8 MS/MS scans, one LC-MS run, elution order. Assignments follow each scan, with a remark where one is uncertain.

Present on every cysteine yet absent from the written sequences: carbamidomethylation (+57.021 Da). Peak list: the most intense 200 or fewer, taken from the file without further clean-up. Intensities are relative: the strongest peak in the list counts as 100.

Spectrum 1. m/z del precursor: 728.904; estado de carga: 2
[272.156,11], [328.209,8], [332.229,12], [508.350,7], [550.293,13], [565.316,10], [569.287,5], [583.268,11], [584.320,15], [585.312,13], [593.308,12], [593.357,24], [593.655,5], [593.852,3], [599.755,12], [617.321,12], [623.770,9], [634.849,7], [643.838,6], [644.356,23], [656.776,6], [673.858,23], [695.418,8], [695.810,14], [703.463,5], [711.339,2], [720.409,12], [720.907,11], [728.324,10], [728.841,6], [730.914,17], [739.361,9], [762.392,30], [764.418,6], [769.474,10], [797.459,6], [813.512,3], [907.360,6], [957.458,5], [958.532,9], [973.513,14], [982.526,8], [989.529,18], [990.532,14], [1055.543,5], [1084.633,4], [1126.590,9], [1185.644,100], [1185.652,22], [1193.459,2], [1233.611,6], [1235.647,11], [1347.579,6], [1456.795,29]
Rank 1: GLTPVNITVDDKGK
Chance of being right: 90%
Peaks accounted for: 272.156 is b3; 332.229 is y3; 584.320 is y11-H2O^2; 634.849 is y12-H2O^2; 643.838 is y12^2; 695.418 is b7; 762.392 is y7; 989.529 is y9; 990.532 is y9 13C; 1185.644 is y11; 1235.647 is b12-H2O; 1456.795 is p

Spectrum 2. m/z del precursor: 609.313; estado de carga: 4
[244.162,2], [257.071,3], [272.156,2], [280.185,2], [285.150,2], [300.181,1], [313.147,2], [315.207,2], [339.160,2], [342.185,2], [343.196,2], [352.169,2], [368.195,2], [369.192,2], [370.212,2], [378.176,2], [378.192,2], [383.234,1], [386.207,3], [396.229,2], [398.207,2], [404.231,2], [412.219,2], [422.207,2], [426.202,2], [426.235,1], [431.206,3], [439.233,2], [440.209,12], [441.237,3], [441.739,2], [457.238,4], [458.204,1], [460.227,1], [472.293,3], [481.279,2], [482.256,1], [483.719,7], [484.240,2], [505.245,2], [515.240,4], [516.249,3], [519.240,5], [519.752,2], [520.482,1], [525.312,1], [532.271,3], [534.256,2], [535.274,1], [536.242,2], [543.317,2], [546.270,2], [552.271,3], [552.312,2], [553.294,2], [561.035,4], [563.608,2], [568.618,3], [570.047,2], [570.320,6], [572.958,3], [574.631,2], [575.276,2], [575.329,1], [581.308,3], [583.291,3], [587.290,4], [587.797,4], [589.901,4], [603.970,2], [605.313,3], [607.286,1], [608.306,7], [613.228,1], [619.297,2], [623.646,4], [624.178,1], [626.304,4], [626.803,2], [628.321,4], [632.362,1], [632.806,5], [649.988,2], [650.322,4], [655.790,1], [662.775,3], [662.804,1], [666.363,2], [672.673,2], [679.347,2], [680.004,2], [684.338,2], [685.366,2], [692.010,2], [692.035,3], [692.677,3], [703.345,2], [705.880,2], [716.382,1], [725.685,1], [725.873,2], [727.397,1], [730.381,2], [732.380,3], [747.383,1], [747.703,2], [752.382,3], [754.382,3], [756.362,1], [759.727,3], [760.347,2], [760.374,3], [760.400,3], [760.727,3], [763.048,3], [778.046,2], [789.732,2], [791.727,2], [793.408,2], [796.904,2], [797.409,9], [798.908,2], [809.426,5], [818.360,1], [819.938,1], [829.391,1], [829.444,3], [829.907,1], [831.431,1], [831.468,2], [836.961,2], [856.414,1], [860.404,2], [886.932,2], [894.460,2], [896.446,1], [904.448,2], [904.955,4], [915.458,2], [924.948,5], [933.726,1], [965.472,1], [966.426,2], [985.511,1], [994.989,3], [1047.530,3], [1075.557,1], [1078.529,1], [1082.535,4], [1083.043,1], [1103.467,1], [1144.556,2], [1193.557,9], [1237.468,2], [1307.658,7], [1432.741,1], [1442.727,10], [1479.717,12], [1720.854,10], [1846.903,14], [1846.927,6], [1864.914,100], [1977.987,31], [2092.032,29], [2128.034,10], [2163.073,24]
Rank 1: ASLANIGSQIGDRDHATVLHACK
Chance of being right: 90%
Peaks accounted for: 244.162 is a3; 272.156 is b3; 343.196 is b4; 378.176 is y3; 439.233 is b5-H2O; 440.209 is b5-NH3; 441.237 is y8-H2O^2; 441.739 is y8-H2O^2 13C; 457.238 is b5; 515.240 is y4; 552.312 is b6-H2O; 553.294 is b6-NH3; 570.320 is b6; 628.321 is y5; 703.345 is y12-NH3^2; 727.397 is y6; 796.904 is y14^2; 904.448 is y16^2; 904.955 is y16^2 13C; 1144.556 is b22^2; 1307.658 is y11; 1479.717 is y13; 1720.854 is y15; 1846.903 is y17-H2O; 1864.914 is y17; 1977.987 is y18; 2092.032 is y19; 2163.073 is y20

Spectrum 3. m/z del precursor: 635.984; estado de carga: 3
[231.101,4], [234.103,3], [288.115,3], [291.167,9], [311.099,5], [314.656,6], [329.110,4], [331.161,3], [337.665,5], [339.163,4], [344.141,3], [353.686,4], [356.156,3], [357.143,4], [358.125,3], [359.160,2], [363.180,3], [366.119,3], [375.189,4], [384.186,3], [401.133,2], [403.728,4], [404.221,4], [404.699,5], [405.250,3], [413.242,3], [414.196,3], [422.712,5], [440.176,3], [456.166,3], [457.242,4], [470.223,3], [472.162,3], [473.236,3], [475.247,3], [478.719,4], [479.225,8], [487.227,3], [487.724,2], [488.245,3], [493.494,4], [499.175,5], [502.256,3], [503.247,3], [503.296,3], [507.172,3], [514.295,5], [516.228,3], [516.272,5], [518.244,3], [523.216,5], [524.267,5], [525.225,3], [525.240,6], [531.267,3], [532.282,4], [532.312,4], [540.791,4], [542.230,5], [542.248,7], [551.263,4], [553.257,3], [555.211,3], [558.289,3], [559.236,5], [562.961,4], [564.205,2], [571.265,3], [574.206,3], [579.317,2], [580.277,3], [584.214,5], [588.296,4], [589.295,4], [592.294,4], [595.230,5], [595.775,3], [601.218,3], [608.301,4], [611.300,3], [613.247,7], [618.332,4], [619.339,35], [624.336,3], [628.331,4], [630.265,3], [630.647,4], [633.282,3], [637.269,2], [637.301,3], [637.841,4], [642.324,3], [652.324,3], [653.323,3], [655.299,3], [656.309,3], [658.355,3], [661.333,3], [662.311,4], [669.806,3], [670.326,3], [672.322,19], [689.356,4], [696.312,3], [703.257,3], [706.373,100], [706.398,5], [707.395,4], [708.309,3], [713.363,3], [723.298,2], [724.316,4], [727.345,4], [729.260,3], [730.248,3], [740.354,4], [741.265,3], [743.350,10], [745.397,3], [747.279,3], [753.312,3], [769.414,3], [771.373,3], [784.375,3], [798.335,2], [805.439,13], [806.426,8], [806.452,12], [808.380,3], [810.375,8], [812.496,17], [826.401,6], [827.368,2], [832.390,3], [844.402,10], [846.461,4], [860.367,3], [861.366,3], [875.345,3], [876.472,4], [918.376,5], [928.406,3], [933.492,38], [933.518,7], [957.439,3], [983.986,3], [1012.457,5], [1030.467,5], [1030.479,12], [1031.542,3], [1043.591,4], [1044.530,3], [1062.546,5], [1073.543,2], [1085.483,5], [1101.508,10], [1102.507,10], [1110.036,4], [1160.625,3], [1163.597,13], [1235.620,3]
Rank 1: ILDDNTATEGAVSSQLSGK
Chance of being right: 99%
Peaks accounted for: 291.167 is y3; 353.686 is y7^2; 514.295 is y5-H2O; 532.312 is y5; 553.257 is b5-H2O; 571.265 is b5; 619.339 is y6; 655.299 is b6-NH3; 672.322 is b6; 689.356 is y7-NH3; 706.373 is y7; 743.350 is b7; 805.439 is y8; 826.401 is b8-H2O; 827.368 is b8-NH3; 844.402 is b8; 876.472 is y9; 933.492 is y10; 1012.457 is b10-H2O; 1030.467 is b10; 1044.530 is y11-H2O; 1062.546 is y11; 1101.508 is b11; 1102.507 is b11 13C; 1163.597 is y12

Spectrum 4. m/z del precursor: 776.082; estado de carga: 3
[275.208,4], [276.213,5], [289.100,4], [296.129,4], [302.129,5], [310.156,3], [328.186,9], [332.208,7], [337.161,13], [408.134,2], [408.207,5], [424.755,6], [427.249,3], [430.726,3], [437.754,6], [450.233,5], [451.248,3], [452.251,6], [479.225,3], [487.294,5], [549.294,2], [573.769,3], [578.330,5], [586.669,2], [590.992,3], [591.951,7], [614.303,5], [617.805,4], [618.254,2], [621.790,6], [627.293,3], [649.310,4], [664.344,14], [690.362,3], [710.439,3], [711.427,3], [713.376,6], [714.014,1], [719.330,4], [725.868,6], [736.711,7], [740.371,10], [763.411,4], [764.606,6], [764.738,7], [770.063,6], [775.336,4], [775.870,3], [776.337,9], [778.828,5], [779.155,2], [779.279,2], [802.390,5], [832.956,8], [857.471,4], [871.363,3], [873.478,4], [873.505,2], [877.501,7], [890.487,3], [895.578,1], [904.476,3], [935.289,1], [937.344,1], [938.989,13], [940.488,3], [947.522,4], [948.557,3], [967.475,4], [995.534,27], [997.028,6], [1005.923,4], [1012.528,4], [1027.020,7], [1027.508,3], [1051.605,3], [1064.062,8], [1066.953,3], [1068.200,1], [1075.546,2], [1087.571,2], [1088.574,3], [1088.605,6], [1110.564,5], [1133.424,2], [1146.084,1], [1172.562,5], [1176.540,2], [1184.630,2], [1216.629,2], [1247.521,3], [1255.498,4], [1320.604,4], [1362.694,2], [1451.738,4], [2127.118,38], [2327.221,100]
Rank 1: AQHLVDIVAYEDVYHNAIKK
Chance of being right: 99%
Peaks accounted for: 275.208 is y2; 328.186 is LVD internal; 337.161 is b3; 664.344 is b6; 690.362 is y11^2; 710.439 is y6; 725.868 is y12^2; 770.063 is p-H2O^3; 873.505 is y7; 938.989 is y16^2; 947.522 is b9; 995.534 is y17^2; 1064.062 is y18^2; 1087.571 is y9; 1088.574 is y9 13C; 1216.629 is y10; 2127.118 is y18

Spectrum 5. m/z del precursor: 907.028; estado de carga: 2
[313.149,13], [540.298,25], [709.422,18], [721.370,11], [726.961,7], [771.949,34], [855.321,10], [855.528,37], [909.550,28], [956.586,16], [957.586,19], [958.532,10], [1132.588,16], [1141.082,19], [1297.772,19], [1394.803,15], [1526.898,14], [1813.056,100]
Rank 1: ISAFPIDLTPQKEILK
Chance of being right: 90%
Peaks accounted for: 709.422 is PQKEIL internal; 855.528 is y7; 956.586 is y8; 957.586 is y8 13C; 958.532 is b9; 1297.772 is y11; 1394.803 is y12; 1813.056 is p

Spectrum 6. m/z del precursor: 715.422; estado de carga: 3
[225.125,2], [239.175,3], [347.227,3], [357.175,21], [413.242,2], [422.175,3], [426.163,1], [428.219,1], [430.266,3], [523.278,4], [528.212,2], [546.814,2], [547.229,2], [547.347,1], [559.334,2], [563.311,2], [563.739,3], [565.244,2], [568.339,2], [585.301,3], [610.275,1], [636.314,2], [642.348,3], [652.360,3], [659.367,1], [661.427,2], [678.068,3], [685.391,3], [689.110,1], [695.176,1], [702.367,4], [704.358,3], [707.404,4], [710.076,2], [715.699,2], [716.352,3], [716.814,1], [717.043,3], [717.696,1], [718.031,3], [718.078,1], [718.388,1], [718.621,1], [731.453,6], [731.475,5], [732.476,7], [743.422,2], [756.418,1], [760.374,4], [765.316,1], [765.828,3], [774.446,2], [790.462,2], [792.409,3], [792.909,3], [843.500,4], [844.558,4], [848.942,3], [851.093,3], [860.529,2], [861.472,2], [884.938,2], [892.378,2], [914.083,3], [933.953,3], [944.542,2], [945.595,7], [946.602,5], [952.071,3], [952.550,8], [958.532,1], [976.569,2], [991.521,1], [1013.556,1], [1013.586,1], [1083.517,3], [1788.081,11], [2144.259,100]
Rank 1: LQDALTKKDSVTLALVTSLK
Chance of being right: 90%
Peaks accounted for: 225.125 is b2-NH3; 347.227 is y3; 357.175 is b3; 428.219 is b4; 430.266 is y4-H2O; 523.278 is b5-H2O; 547.347 is y5; 642.348 is b6; 707.404 is b13^2; 731.475 is y7; 790.462 is b15-H2O^2; 844.558 is y8; 945.595 is y9; 946.602 is y9 13C; 952.071 is y18^2; 1013.556 is b9; 1788.081 is y17; 2144.259 is p

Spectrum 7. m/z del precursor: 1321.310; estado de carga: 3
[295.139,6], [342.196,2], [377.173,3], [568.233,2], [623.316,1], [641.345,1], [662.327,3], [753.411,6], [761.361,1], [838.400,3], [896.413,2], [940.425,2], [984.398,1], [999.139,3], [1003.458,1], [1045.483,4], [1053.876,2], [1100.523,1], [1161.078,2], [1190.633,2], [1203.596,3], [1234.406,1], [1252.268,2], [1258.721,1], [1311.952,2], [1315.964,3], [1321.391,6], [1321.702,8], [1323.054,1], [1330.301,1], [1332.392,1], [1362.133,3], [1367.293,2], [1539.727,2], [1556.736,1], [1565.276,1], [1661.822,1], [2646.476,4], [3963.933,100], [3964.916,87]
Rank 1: NPTVDIIPLFESVDDLQNAHQIMEQLYTNPEYSK
Chance of being right: 60%
Peaks accounted for: 295.139 is b3-H2O; 623.316 is y5; 753.411 is b7; 838.400 is y7; 1362.133 is y23^2; 1556.736 is y26^2; 1661.822 is y28^2

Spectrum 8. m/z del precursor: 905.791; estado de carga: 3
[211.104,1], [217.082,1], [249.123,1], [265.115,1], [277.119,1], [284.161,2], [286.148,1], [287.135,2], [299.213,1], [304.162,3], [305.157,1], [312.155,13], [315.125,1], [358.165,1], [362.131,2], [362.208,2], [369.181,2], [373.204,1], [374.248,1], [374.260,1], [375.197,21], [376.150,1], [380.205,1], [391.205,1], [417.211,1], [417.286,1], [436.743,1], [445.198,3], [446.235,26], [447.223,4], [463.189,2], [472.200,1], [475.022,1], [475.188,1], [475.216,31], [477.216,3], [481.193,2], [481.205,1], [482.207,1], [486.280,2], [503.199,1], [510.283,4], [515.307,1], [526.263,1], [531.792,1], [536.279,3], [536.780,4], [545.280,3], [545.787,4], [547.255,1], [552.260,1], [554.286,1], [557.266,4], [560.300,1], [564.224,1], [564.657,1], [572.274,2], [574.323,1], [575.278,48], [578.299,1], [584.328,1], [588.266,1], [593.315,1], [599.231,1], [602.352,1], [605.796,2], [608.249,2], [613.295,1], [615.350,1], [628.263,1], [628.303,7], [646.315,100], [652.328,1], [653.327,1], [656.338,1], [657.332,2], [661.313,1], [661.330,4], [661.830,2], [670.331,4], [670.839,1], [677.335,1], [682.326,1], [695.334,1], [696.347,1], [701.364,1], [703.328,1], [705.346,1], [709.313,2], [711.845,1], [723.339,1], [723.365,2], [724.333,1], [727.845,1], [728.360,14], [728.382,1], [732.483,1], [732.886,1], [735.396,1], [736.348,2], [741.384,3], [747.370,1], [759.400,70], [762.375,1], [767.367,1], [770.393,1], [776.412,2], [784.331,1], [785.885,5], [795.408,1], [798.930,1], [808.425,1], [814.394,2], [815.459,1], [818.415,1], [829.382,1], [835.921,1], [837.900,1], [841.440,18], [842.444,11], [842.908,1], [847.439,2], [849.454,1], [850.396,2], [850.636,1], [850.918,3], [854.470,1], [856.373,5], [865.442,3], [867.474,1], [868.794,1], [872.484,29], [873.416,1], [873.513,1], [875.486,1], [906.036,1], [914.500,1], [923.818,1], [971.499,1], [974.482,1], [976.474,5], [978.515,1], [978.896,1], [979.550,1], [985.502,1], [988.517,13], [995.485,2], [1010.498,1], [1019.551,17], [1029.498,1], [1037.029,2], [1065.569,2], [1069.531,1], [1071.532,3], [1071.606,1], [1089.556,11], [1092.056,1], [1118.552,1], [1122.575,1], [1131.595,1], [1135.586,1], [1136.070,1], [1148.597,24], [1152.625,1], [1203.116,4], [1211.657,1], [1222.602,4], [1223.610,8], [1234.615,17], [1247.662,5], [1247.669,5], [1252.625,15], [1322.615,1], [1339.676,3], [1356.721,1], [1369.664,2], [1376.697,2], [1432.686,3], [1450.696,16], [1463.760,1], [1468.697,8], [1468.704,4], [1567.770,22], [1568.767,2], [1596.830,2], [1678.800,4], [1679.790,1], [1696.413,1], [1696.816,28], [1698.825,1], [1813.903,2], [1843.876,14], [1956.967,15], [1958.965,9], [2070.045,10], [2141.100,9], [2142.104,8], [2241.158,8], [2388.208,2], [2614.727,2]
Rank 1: DPVYPGVLFTYSEVEFLLAEAAER
Chance of being right: 99%
Peaks accounted for: 217.082 is SE internal; 249.123 is FT internal; 277.119 is EF internal; 284.161 is a3; 286.148 is y2-H2O; 287.135 is y2-NH3; 304.162 is y2; 312.155 is b3; 362.208 is LFT internal; 375.197 is y3; 380.205 is y7^2; 417.211 is VYPG internal; 436.743 is y8^2; 446.235 is y4; 447.223 is a4; 475.216 is b4; 481.193 is TYSE internal; 510.283 is y9^2; 557.266 is y5-H2O; 572.274 is b5; 575.278 is y5; 615.350 is PGVLFT internal; 628.303 is y6-H2O; 646.315 is y6; 723.365 is y13-H2O^2; 728.360 is b7; 741.384 is y7-H2O; 759.400 is y7; 841.440 is b8; 842.444 is b8 13C; 854.470 is y8-H2O; 872.484 is y8; 985.502 is y17-H2O^2; 988.517 is b9; 1019.551 is y9; 1089.556 is b10; 1148.597 is y10; 1234.615 is b11-H2O; 1247.662 is y11; 1252.625 is b11; 1376.697 is y12; 1450.696 is b13-H2O; 1468.697 is b13; 1567.770 is b14; 1568.767 is b14 13C; 1678.800 is b15-H2O; 1679.790 is b15-H2O 13C; 1696.816 is b15; 1843.876 is b16; 1956.967 is b17; 2070.045 is b18; 2141.100 is b19; 2142.104 is b19 13C; 2241.158 is y20

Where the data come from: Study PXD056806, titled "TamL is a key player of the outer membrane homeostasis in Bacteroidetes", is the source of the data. Material from Flavobacterium johnsoniae was analysed. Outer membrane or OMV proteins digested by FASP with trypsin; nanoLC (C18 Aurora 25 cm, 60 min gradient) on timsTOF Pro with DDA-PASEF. Conditions of this sample: medium: CYE medium. Digestion protease: trypsin. The instrument was timsTOF Pro.